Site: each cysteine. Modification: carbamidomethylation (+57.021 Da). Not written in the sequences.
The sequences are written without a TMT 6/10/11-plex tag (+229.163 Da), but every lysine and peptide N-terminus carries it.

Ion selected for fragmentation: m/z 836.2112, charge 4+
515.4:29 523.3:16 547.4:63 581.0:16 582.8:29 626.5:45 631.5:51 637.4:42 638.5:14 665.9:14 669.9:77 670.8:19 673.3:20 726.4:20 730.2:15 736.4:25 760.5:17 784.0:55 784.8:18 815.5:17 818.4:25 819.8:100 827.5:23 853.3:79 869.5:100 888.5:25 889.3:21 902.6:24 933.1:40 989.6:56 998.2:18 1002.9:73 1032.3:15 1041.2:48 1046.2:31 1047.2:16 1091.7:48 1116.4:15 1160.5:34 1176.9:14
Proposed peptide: GCIISETGITSEQVADISSAKVNFK (confidence 0.99)
Molecular formula: C137[13C]12H248N33[15N]3O47S
Precursor error: +0.0 ppm
Cleavages seen: 17 of 24
Fragment matches:
523.3  y2+
637.4  y3+
736.4  y4+
547.4  y5++
582.8  y6++
626.5  y7++
669.9  y8++
726.4  y9++
784.0  y10++
869.5  y12++
933.1  y13++
1041.2  y15++
1091.7  y16++
1176.9  y18++
673.3  b4+
760.5  b5+
1160.5  b9+
581.0  b9++
853.3  b14++
888.5  b15++
1002.9  b17++
1046.2  b18++
1032.3  y15-H2O++
638.5  y3+ isotope

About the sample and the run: Species sampled: Saccharomyces cerevisiae. Experimental condition: run type: fraction series; method: TMT 2-plex, multinotch SPS-MS3, Orbitrap Fusion; fraction: super-fraction 10. Fragment masses are of low resolution, good to about 0.5 m/z.